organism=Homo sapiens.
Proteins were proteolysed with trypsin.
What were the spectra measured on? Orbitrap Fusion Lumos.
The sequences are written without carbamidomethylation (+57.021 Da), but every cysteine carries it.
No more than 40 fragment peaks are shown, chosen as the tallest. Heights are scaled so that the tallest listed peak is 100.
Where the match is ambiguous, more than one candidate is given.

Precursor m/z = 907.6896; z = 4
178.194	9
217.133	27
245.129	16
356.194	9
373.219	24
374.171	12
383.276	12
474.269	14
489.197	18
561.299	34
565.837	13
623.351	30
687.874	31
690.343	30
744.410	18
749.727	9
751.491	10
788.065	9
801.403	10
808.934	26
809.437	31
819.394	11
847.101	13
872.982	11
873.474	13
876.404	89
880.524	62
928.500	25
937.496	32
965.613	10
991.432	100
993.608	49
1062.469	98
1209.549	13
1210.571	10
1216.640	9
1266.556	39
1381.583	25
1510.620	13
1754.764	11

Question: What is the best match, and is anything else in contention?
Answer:
#1 LLRPSLAELHDELEKEPFEDGFAN(+0.98)GEESTPTR, probability 0.99

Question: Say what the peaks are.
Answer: 991.432 -> y9; 1062.469 -> y10; 876.404 -> y8; 880.524 -> b8; 993.608 -> b9; 1266.556 -> y12; 561.299 -> y5; 937.496 -> b16^2; 687.874 -> b12^2; 809.437 -> b14^2+i; 690.343 -> y6; 623.351 -> b11^2; 217.133 -> int(PF-CO); 808.934 -> b14^2; 1381.583 -> y13; 928.500 -> b16-H2O^2; 373.219 -> y3; 489.197 -> int(PFED); 744.410 -> b13^2; 245.129 -> int(PF); 474.269 -> y4; 565.837 -> b10^2; 1209.549 -> y11; 1510.620 -> y14; 383.276 -> b3; 374.171 -> int(EPF); 872.982 -> b15^2; 1754.764 -> y16; 965.613 -> a9; 356.194 -> y3-NH3; 749.727 -> b19^3; 788.065 -> b20^3

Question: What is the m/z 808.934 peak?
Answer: Peak at m/z 808.934, assigned b14^2: the first 14 residues (LLRPSLAELHDELE), charge 2+.

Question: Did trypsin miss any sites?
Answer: Number missed: 1, directly after K15.